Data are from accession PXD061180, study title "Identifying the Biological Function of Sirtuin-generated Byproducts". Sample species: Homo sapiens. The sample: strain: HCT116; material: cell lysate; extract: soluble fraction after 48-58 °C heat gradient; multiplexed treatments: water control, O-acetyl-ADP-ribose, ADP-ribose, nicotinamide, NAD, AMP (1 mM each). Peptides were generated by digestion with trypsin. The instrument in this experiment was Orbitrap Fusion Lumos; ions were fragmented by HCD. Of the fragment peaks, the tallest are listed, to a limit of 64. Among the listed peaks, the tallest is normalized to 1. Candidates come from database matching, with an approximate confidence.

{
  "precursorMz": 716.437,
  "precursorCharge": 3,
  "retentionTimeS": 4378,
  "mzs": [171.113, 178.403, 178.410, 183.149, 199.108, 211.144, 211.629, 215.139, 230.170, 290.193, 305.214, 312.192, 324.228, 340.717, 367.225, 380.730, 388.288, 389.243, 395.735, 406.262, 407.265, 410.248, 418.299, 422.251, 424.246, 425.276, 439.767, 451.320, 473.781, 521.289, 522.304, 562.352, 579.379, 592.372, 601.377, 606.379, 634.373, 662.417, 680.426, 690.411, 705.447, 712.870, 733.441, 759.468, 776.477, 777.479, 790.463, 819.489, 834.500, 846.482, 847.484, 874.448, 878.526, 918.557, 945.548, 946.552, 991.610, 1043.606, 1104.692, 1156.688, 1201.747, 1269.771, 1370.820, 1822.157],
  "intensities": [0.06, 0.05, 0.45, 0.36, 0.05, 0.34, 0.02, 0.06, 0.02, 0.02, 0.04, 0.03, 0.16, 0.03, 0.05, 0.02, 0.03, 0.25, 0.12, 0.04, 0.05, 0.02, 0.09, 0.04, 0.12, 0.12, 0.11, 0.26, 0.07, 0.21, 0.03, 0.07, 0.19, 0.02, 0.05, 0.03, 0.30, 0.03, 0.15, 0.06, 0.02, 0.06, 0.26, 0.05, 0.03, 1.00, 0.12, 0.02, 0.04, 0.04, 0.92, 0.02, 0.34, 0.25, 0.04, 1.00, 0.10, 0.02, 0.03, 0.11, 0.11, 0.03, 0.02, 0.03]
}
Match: [TMTpro]-TDIVGGVPIITPTQK[TMTpro]
Probability correct: 99%
Backbone bonds with an ion: 14 of 14
Identified fragments: 171.11 [int(TP-CO)], 183.15 [int(PI-CO)], 199.11 [int(TP)], 211.14 [int(PI)], 215.14 [int(IT)], 290.19 [y2^2+], 305.21 [intact tag], 312.19 [int(ITP)], 324.23 [int(PII)], 340.72 [y3^2+], 380.73 [y4-NH3^2+], 389.24 [y4^2+], 406.26 [b1], 425.28 [int(PIIT)], 439.77 [y5^2+], 451.32 [y1], 521.29 [b2], 562.35 [y2-NH3], 579.38 [y2], 592.37 [y8-H2O^2+], 601.38 [y8^2+], 606.38 [a3], 634.37 [b3], 662.42 [y3-H2O], 680.43 [y3], 705.45 [a4], 733.44 [b4], 759.47 [y4-H2O], 777.48 [y4], 790.46 [b5], 819.49 [a6], 847.48 [b6], 878.53 [y5], 918.56 [a7], 946.55 [b7], 991.61 [y6], 1043.61 [b8], 1104.69 [y7], 1156.69 [b9], 1201.75 [y8], 1269.77 [b10], 1370.82 [b11]